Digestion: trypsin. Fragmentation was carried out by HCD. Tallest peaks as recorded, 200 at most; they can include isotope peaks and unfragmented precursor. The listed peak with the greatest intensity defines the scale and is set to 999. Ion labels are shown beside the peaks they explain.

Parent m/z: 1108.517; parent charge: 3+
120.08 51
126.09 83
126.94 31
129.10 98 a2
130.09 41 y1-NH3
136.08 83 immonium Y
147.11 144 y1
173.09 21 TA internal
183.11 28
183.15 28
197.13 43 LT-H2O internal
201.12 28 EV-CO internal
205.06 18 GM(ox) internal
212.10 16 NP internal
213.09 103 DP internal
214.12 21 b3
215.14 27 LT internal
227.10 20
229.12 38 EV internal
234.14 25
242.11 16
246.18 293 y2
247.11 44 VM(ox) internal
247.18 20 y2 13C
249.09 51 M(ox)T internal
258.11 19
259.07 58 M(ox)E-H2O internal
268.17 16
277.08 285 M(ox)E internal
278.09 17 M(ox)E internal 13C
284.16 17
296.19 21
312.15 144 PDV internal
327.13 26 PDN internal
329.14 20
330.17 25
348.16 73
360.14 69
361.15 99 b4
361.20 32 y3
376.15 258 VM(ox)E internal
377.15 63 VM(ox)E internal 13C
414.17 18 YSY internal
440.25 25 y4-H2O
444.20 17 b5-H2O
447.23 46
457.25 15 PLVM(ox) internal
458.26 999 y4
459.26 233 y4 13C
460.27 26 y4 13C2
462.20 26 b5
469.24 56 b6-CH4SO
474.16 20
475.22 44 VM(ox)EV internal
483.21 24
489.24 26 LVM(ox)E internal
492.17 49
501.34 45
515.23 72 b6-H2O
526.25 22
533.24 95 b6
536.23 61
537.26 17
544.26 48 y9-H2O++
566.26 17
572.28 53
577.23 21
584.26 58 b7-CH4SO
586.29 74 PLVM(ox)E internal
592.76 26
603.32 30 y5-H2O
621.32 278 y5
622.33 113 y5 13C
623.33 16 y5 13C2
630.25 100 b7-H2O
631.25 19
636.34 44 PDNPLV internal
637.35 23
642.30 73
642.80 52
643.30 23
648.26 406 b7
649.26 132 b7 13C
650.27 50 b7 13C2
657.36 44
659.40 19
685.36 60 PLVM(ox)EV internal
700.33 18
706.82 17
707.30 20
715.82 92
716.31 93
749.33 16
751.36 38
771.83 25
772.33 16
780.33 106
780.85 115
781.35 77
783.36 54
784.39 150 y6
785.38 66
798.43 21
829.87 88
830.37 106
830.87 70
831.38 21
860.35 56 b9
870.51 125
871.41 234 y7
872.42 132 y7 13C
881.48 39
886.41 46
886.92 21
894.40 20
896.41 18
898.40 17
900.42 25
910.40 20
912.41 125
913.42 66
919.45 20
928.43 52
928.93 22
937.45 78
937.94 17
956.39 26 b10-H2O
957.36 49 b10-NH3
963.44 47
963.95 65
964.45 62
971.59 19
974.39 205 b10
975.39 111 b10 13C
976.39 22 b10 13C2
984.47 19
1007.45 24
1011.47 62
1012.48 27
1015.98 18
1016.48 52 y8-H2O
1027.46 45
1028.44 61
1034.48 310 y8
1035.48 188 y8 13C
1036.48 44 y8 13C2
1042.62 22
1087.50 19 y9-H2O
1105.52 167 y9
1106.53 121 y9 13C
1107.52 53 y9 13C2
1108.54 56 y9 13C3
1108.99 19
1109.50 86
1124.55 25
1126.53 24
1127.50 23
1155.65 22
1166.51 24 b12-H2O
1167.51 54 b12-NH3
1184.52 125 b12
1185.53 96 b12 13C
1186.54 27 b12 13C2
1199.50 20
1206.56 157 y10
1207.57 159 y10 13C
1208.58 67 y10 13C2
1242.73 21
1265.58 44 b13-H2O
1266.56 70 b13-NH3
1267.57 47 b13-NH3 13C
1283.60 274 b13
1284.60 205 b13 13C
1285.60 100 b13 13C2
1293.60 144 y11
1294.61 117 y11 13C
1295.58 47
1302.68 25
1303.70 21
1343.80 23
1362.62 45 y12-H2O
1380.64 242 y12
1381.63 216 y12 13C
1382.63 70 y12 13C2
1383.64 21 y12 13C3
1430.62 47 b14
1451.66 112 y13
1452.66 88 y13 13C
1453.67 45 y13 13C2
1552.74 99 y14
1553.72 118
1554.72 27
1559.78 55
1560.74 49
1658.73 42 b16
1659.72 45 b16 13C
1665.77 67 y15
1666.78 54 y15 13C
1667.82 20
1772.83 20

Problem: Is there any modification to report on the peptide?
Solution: Yes (oxidation on M4 and oxidation on M14).

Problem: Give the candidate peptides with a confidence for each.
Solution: {"GVGM(ox)TADPDNPLVM(ox)EVLTASSTAYSYYPDVK": "confident, 99%"}

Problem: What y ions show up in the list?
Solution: y1, y2, y3, y4, y5, y6, y7, y8, y9, y10, y11, y12, y13, y14 and y15.

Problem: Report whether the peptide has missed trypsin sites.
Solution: None were missed.